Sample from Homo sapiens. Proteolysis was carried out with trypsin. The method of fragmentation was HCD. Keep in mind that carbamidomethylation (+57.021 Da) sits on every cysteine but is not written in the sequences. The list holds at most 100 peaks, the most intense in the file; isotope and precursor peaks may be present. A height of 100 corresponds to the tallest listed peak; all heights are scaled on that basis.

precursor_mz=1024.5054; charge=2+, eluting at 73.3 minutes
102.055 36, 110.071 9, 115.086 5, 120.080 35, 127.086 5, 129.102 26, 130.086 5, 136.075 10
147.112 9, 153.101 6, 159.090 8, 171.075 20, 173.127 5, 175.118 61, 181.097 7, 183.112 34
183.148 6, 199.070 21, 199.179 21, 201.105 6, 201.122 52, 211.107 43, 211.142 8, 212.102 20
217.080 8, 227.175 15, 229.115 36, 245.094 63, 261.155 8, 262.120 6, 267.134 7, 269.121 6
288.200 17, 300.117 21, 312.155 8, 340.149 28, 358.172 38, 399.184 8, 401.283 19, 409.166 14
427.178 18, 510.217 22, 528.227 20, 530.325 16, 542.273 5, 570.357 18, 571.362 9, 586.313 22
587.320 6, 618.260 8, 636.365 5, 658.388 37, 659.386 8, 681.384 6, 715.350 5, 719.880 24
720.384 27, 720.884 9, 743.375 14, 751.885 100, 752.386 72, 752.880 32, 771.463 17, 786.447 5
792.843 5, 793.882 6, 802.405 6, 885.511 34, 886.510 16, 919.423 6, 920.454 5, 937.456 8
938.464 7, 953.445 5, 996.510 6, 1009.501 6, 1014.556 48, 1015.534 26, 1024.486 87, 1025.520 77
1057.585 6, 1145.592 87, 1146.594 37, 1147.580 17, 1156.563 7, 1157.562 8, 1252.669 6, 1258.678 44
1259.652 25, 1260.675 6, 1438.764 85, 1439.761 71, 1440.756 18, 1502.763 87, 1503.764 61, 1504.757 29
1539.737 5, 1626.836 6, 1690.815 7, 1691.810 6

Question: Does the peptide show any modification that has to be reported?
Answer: Yes - oxidation on M7.

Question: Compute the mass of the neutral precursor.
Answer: The expression (m/z − 1.00728) × 2 evaluates to 2046.996 Da.

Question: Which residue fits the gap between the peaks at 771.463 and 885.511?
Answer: The step is 114.048; asparagine (N) has residue mass 114.043 and matches it.

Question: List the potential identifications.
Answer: EVESTPM(ox)IMENIQELIR
Probability: 99%

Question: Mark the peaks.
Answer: 102.055 (a1), 175.118 (y1), 199.070 (ES-H2O internal), 199.179 (LI-CO internal), 201.122 (a2), 211.107 (b2-H2O), 217.080 (ES internal), 227.175 (LI internal), 229.115 (b2), 245.094 (PM(ox) internal), 288.200 (y2), 340.149 (b3-H2O), 401.283 (y3), 427.178 (b4-H2O), 528.227 (b5-H2O), 530.325 (y4), 618.260 (PM(ox)IME internal), 658.388 (y5), 659.386 (y5 iso1), 743.375 (y12-NH3++), 751.885 (y12++), 752.386 (y12++ iso1), 771.463 (y6), 793.882 (y13-NH3++), 802.405 (y13++), 885.511 (y7), 886.510 (y7 iso1), 1014.556 (y8), 1145.592 (y9), 1146.594 (y9 iso1), 1258.678 (y10), 1438.764 (y12-CH4SO), 1439.761 (y12-CH4SO iso1), 1440.756 (y12-CH4SO iso2), 1502.763 (y12), 1503.764 (y12 iso1), 1504.757 (y12 iso2), 1626.836 (y14-CH4SO), 1690.815 (y14), 1691.810 (y14 iso1)

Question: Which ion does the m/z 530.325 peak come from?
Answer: m/z 530.325 = y4; the last 4 residues (ELIR), charge 1+.